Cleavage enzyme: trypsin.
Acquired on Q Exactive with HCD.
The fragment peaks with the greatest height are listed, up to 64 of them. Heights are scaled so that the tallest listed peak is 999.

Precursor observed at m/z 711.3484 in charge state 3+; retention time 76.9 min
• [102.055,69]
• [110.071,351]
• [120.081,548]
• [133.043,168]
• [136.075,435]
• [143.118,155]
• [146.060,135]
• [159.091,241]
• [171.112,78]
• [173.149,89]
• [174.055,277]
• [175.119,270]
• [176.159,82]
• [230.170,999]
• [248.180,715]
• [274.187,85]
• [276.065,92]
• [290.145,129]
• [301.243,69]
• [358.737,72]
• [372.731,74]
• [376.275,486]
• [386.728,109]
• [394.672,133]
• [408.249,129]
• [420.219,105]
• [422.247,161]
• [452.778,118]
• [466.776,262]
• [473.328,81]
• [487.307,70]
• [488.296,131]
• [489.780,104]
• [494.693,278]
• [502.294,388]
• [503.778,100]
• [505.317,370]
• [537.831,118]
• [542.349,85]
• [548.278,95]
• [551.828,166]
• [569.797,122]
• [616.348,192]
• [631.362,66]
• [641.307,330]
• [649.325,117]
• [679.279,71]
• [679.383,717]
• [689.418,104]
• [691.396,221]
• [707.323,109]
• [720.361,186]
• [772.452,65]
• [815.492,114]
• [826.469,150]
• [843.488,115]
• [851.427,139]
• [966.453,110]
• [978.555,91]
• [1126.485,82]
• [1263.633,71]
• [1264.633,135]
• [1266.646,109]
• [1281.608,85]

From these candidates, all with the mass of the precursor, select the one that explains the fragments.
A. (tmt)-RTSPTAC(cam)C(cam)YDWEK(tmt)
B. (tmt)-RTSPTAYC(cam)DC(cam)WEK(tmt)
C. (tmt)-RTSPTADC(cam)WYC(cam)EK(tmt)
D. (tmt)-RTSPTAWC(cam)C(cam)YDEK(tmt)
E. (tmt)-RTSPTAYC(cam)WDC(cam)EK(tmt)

Select B ((tmt)-RTSPTAYC(cam)DC(cam)WEK(tmt)).

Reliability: 99%
Explained peaks:
* 376.275 = y1
* 505.317 = y2
* 691.396 = y3
* 851.427 = y4
* 966.453 = y5
* 1126.485 = y6
* 772.452 = b5
* 386.728 = b5²⁺
* 843.488 = b6
* 422.247 = b6²⁺
* 503.778 = b7²⁺
* 1281.608 = b9
* 641.307 = b9²⁺
* 487.307 = y2-H2O
* 815.492 = a6
* 102.055 = imm. E
* 133.043 = imm. C(cam)
* 136.075 = imm. Y
* 159.091 = imm. W
* 230.170 = cleaved tag